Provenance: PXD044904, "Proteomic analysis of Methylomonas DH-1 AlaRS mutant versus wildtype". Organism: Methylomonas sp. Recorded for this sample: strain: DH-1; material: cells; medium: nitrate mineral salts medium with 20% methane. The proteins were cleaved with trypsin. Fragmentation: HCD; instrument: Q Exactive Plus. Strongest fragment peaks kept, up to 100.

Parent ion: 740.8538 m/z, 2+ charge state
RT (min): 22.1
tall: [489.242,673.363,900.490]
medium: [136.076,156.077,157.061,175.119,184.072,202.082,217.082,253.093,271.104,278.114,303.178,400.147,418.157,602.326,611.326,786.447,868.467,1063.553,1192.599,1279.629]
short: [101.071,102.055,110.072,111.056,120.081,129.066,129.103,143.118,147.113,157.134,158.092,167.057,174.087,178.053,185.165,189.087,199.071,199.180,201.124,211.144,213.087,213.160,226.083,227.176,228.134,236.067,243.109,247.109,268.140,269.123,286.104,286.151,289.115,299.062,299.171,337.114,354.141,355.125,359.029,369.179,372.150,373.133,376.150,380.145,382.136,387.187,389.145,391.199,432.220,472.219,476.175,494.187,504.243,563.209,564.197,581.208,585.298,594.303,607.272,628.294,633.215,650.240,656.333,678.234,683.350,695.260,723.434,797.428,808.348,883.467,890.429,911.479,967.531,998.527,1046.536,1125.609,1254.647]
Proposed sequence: (+57.02)-GSSEYNIALGEQR
Estimated confidence: 0.65
Close rivals: none
Observed mass: 1479.693 Da
Explained peaks: imm. Q (101.071) | imm. E (102.055) | imm. Y (136.076) | y1-NH3 (158.092) | a2 (174.087) | y1 (175.119) | b2-H2O (184.072) | internal SE-CO (189.087) | internal SE-H2O (199.071) | b2 (202.082) | internal SE (217.082) | internal NI (228.134) | b3-H2O (271.104) | internal YN (278.114) | y2-NH3 (286.151) | b3 (289.115) | internal NIA (299.171) | y2 (303.178) | internal SEY (380.145) | internal YNI (391.199) | b4-H2O (400.147) | b4 (418.157) | y3 (432.220) | y4-NH3 (472.219) | y4 (489.242) | internal SEYN (494.187) | b5-H2O (563.209) | y5-NH3 (585.298) | y5 (602.326) | y6-NH3 (656.333) | y6 (673.363) | b6-NH3 (678.234) | b6 (695.260) | y7 (786.447) | b7 (808.348) | y8-NH3 (883.467) | y8 (900.490) | y9-NH3 (1046.536) | y9 (1063.553) | y10 (1192.599) | y11 (1279.629)